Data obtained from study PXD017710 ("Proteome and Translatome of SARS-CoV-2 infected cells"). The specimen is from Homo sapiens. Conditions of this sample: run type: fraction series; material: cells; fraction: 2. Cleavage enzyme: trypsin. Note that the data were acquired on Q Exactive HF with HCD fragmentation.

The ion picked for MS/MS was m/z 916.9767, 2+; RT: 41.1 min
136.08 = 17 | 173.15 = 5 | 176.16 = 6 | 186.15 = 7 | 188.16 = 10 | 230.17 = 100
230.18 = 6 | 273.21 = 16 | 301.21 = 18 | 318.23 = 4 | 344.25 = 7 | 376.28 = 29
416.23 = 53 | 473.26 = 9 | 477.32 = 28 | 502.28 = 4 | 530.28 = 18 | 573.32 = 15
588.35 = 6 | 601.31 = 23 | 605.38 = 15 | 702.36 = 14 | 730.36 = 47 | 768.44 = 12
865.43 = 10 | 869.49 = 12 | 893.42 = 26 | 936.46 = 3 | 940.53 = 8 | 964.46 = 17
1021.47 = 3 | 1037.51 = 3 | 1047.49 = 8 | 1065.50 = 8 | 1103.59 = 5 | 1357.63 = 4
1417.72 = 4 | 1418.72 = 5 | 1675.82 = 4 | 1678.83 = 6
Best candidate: [TMT6plex]-ADGGAEYATYQTK[TMT6plex] (prob. 99%)
Precursor error: +1.7 ppm
Matched intensity: 90%
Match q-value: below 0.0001
Precursor neutral mass: 1831.939 Da
Order taken from the database: none
Assignments: 136.08 [imm(Y)], 230.17 [cleaved tag], 273.21 [a1], 301.21 [b1], 376.28 [y1], 416.23 [b2], 473.26 [b3], 477.32 [y2], 502.28 [a4], 530.28 [b4], 573.32 [a5], 588.35 [y3-NH3], 601.31 [b5], 605.38 [y3], 702.36 [a6], 730.36 [b6], 768.44 [y4], 865.43 [a7], 869.49 [y5], 893.42 [b7], 936.46 [a8], 940.53 [y6], 964.46 [b8], 1037.51 [a9], 1047.49 [b9-H2O], 1065.50 [b9], 1103.59 [y7], 1417.72 [y11], 1418.72 [y11 M+1]